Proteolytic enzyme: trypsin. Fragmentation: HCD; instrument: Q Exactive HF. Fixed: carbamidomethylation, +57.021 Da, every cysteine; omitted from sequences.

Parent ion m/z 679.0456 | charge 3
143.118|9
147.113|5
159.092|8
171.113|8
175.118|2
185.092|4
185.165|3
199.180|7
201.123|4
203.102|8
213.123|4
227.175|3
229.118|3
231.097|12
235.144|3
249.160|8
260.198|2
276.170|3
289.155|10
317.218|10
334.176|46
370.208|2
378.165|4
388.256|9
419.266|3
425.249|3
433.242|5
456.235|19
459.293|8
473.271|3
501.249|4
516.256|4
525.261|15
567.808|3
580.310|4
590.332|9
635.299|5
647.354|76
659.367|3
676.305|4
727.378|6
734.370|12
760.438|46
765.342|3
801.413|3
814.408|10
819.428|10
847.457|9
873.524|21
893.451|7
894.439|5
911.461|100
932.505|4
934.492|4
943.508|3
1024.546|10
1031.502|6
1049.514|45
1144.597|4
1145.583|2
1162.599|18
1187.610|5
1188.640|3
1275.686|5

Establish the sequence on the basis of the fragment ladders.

With m/z 679.0456 and charge 3+, the precursor has a neutral mass of 2034.115 Da.

Beginning at water plus a proton (19.018), read the y ions from the C-terminus:
y1 147.113: +128.095 = K
y2 260.198: +113.085 = L/I
y3 317.218: +57.020 = G
y4 388.256: +71.038 = A
y5 459.293: +71.037 = A
y6 590.332: +131.039 = M
y7 647.354: +57.022 = G
y8 760.438: +113.084 = L/I
y9 873.524: +113.086 = L/I
From the final y ion to the full peptide (MH+): 1161.60 = residues not identified by this step

Here is the b series, read from the N-terminus and starting from a proton (1.007):
b2 231.097: +230.090 = a gap that fits E + T, or M + V (order open)
b3 378.165: +147.068 = F
b5 635.299: +257.134 = a gap that fits A + W, or E + K, or R + T (order open)
b6 734.370: +99.071 = V
b7 847.457: +113.087 = L/I
b8 934.492: +87.035 = S
b9 1049.514: +115.022 = D
b10 1162.599: +113.085 = L/I
b11 1275.686: +113.087 = L/I

What the steps support is (230.090 Da)F(257.134 Da)VLSDLLLGMAAGLK; they leave the rest open. Each L may be isoleucine.

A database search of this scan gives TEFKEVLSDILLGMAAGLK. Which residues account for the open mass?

TE accounts for the 230.090 gap (calc. 230.090).
KE accounts for the 257.134 gap (calc. 257.138).
Whole peptide: calculated 2034.107 Da, measured 2034.115.

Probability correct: 0.99
Labelled peaks:
* 147.113 = y1 +K
* 260.198 = y2 +L
* 317.218 = y3 +G
* 388.256 = y4 +A
* 459.293 = y5 +A
* 590.332 = y6 +M
* 647.354 = y7 +G
* 760.438 = y8 +L
* 873.524 = y9 +L
* 231.097 = b2 +TE
* 378.165 = b3 +F
* 635.299 = b5 +KE
* 734.370 = b6 +V
* 847.457 = b7 +L
* 934.492 = b8 +S
* 1049.514 = b9 +D
* 525.261 = b9++
* 1162.599 = b10 +I
* 1275.686 = b11 +L
* 1031.502 = b9-H2O
* 516.256 = b9-H2O++
* 1144.597 = b10-H2O
* 203.102 = a2
* 199.180 = internal IL-CO
* 201.123 = internal LS
* 227.175 = internal IL
* 229.118 = internal EV
* 276.170 = internal FK
Probably mixed in: GLYLPSFFNTAK, 2+, precursor 679.36. Ions: b2 171.113, b3 334.176, y4 433.242, y5 580.310, y6 727.378, y7 814.408, y8 911.461, y9 1024.546, y10 1187.610